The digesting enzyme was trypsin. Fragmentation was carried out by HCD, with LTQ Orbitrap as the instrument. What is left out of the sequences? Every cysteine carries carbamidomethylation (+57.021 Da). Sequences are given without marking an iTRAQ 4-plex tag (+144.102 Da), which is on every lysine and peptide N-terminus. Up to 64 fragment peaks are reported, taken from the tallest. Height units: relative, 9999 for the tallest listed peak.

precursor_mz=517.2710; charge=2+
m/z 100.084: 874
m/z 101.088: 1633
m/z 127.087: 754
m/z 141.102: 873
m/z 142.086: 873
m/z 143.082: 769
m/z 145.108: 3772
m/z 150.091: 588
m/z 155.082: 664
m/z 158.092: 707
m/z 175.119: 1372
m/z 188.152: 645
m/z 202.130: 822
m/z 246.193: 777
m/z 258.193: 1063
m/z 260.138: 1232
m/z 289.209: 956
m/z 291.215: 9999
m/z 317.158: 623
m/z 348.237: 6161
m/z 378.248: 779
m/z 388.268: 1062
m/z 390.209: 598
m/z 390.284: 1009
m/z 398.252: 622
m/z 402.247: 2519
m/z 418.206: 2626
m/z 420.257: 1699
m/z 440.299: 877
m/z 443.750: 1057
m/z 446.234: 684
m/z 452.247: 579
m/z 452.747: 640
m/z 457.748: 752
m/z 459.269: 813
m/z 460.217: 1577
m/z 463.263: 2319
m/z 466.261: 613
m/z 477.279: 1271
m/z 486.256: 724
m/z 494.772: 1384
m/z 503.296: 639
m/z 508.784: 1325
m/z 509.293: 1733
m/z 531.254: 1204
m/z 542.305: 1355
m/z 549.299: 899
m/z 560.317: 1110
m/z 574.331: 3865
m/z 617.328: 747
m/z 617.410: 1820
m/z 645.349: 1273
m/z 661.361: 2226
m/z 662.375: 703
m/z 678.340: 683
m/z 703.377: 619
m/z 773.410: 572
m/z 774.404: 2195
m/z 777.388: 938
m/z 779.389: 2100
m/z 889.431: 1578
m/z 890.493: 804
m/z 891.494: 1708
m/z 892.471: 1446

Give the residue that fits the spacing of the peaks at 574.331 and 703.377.
A difference of 129.046 is observed; it matches glutamate (E), residue mass 129.043.

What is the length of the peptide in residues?
Length: 8 residues.

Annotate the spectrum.
y1 (175.119), y3 (390.209), y4 (503.296), y5 (574.331), y6 (703.377), y7 (774.404), b1 (260.138), b3 (460.217), b4 (531.254), y1-NH3 (158.092), whole tag (145.108)

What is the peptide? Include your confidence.
#1 DAEALSQR (confident, 99%)

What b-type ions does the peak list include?
b1, b3 and b4.

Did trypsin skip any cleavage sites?
No missed cleavages.

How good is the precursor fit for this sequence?
The expected m/z is 517.2734, making the error -4.6 ppm.

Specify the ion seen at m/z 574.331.
Ion y5 is the peak at m/z 574.331: the last 5 residues (ALSQR), charge 1+.